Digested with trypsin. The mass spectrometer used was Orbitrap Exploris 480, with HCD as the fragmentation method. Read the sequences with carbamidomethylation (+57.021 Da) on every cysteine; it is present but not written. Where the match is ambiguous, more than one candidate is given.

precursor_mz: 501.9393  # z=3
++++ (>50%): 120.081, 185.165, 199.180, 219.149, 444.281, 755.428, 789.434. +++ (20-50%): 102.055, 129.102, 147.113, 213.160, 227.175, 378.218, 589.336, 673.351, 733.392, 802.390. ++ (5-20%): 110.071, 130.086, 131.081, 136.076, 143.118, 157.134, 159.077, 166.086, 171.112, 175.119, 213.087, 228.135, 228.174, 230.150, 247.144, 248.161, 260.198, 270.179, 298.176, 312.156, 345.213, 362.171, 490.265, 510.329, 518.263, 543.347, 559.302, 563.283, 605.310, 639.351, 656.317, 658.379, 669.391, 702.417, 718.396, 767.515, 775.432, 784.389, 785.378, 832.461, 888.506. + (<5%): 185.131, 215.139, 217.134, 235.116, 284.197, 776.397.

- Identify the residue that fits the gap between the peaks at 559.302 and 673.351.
  The spacing of 114.049 matches asparagine (N), whose residue mass is 114.043.

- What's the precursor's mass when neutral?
  1502.796 Da, the result of (m/z minus 1.00728) times 3.

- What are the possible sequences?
  VKVDFLENDPVTK
How sure: 99%
Alternatives: -

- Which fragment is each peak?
  120.081 F immonium
444.281 y4
129.102 y1-H2O
673.351 y6
147.113 y1
589.336 b5
802.390 y7
102.055 E immonium
248.161 y2
785.378 y7-NH3
130.086 y1-NH3
559.302 y5
702.417 b6
784.389 y7-H2O
230.150 y2-H2O
228.174 b2
490.265 KVDF internal
312.156 DPV internal
362.171 VDF internal
298.176 PVT internal
656.317 y6-NH3